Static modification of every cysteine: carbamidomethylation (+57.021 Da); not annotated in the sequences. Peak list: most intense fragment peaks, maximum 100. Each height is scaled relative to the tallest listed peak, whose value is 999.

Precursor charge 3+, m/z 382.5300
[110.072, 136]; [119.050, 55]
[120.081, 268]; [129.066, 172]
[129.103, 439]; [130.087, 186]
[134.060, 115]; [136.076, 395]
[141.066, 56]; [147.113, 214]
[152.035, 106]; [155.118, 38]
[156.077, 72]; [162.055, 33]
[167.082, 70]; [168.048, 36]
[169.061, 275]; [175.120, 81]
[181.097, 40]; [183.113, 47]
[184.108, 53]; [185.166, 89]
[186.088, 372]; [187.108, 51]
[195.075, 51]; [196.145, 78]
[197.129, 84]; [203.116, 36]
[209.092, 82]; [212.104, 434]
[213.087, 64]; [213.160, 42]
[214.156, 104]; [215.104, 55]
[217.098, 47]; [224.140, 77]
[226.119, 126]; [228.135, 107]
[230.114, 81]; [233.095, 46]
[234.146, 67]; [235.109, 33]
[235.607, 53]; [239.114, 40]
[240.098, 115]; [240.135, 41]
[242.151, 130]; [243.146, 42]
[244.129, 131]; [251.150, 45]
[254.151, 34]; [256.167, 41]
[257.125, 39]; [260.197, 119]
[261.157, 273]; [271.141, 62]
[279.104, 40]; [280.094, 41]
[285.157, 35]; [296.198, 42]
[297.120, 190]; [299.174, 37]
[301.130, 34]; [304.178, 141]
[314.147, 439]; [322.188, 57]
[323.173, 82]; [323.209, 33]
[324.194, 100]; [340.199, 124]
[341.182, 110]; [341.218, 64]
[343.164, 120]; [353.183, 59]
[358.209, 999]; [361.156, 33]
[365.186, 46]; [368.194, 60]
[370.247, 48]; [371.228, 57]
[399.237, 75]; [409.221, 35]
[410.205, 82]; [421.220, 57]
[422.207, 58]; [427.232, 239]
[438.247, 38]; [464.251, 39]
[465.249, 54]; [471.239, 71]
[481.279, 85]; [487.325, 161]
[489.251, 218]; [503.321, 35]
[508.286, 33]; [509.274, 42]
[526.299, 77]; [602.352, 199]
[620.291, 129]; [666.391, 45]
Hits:
#1 GQQLVMMPNK, probable, 90%
Monoisotopic mass: 1144.5733 Da | Precursor mass error: -4.5 ppm | Matched intensity: 44% | Bond coverage: 8 of 9 | Observed mass: 1144.568 Da | Order taken from the database: G1-Q2
Annotation: {"147.113": "y(1)+", "261.157": "y(2)+", "358.209": "y(3)+", "489.251": "y(4)+", "620.291": "y(5)+", "186.088": "b(2)+", "314.147": "b(3)+", "427.232": "b(4)+", "526.299": "b(5)+", "129.103": "y(1)-H2O+", "130.087": "y(1)-NH3+", "243.146": "y(2)-H2O+", "244.129": "y(2)-NH3+", "340.199": "y(3)-H2O+", "341.182": "y(3)-NH3+", "471.239": "y(4)-H2O+", "169.061": "b(2)-NH3+", "297.120": "b(3)-NH3+", "409.221": "b(4)-H2O+", "410.205": "b(4)-NH3+", "508.286": "b(5)-H2O+", "509.274": "b(5)-NH3+", "399.237": "a(4)+", "341.218": "internal QLV"}

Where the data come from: Material from Homo sapiens was analysed. Digestion protease: trypsin. Peptide fragmentation: HCD.